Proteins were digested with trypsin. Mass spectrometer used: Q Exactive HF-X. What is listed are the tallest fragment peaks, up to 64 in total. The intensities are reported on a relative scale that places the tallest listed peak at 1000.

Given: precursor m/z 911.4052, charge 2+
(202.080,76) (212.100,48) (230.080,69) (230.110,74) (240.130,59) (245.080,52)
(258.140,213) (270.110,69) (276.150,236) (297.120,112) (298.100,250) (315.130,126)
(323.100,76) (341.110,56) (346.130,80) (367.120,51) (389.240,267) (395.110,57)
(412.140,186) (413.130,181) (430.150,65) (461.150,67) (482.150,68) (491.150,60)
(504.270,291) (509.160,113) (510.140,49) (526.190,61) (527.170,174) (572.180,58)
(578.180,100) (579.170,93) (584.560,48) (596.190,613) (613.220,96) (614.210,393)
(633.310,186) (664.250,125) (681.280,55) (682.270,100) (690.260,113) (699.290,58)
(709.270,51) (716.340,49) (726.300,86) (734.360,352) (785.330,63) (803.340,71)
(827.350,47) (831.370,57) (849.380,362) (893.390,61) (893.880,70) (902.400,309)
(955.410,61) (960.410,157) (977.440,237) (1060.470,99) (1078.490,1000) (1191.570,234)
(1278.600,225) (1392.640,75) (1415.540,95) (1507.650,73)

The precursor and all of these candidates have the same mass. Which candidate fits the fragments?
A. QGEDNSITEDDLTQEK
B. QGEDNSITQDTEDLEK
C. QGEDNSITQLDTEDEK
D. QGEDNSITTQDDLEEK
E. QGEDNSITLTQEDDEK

Answer: B, QGEDNSITQDTEDLEK. b and y ions matched to peaks: 9 for A, 14 for B, 10 for C, 10 for D and 9 for E.

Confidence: near certain
Matched peaks: y_2+ at 276.150, y_3+ at 389.240, y_4+ at 504.270, y_5+ at 633.310, y_6+ at 734.360, y_7+ at 849.380, y_8+ at 977.440, y_9+ at 1078.490, y_10+ at 1191.570, y_11+ at 1278.600, y_12+ at 1392.640, y_13+ at 1507.650, b_3+ at 315.130, b_4+ at 430.150, y_2-H2O+ at 258.140, y_6-H2O+ at 716.340, y_7-H2O+ at 831.370, y_8-NH3+ at 960.410, y_9-H2O+ at 1060.470, b_3-H2O+ at 297.120, b_3-NH3+ at 298.100, b_4-H2O+ at 412.140, b_4-NH3+ at 413.130, b_5-H2O+ at 526.190, b_5-NH3+ at 527.170, b_6-H2O+ at 613.220, b_6-NH3+ at 614.210, b_7-H2O+ at 726.300, b_8-H2O+ at 827.350, b_9-H2O+ at 955.410, b_13-H2O+ at 1415.540, prec-H2O++ at 902.400, int. NS at 202.080, int. DTED at 461.150